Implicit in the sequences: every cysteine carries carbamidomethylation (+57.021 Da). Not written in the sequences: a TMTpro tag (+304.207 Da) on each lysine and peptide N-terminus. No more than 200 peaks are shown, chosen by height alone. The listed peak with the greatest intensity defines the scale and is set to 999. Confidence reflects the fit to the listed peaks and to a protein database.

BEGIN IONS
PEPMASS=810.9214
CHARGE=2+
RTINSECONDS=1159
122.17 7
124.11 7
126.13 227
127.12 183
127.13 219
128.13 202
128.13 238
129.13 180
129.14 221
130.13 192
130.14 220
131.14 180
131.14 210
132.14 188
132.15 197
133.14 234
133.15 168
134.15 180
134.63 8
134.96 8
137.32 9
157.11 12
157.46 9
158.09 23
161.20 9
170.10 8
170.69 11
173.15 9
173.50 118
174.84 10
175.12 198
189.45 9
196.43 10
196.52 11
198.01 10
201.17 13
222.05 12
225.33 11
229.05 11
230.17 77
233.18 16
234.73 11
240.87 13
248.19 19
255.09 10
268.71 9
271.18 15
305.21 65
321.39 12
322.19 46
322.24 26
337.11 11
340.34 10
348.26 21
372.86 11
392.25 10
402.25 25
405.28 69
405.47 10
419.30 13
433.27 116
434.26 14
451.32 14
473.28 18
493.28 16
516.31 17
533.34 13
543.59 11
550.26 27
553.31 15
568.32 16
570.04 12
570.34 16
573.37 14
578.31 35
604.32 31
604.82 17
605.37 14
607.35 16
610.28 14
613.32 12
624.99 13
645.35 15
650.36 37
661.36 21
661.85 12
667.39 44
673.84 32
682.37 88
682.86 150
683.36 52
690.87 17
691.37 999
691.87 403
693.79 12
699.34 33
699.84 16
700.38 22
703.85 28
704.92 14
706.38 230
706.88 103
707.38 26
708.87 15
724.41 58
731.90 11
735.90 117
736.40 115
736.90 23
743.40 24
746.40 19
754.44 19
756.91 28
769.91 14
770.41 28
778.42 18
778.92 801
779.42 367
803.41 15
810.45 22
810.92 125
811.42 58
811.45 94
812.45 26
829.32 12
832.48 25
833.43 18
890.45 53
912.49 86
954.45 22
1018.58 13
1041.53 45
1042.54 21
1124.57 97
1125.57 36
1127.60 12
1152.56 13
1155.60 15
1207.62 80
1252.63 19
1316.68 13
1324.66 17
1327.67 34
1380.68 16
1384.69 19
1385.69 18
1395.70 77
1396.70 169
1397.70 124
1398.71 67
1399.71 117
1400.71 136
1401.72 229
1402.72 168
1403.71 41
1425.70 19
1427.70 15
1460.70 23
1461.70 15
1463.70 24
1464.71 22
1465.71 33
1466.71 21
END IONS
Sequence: QM[+15.9949]ETSGPPAGGLR
Match probability: 0.90
Mods: oxidation on M2 | Theoretical neutral mass: 1619.8262 Da | Share of listed intensity explained: 52% | Bonds covered: 9 of 12 | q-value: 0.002 | Protein's organism: Rattus norvegicus | Observed mass: 1619.828 Da | Order not fixed by the main ion series: T4-S5, G10-L12
Annotation: reporter 126.13 | reporter 127.12 | reporter 127.13 | reporter 128.13 | reporter 128.13 | reporter 129.13 | reporter 129.14 | reporter 130.13 | reporter 130.14 | reporter 131.14 | reporter 131.14 | reporter 132.14 | reporter 132.15 | reporter 133.14 | reporter 133.15 | reporter 134.15 | y1-H2O 157.11 | y1-NH3 158.09 | y1 175.12 | y2-NH3 271.18 | tag ion 305.21 | y4 402.25 | a1 405.28 | b1 433.27 | y5 473.28 | b2-CH4SO 516.31 | y6-NH3 553.31 | y6 570.34 | b3-CH4SO 645.35 | y7-NH3 650.36 | y7 667.39 | y8 724.41 | b4-CH4SO 746.40 | p-CH4SO²⁺ 778.92 | p-CH4SO²⁺ isotope 779.42 | p²⁺ 810.92 | p²⁺ isotope 811.42 | b5-CH4SO 833.43 | b6-CH4SO 890.45 | y10 912.49 | b6 954.45 | y11 1041.53 | y11 isotope 1042.54 | y12-CH4SO 1124.57 | y12-CH4SO isotope 1125.57 | b9-CH4SO 1155.60

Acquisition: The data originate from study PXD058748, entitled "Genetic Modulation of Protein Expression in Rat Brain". The sample was taken from Rattus norvegicus. Sample conditions: material: whole brain. Enzyme used for proteolysis: trypsin. Instrument: Orbitrap Fusion, HCD.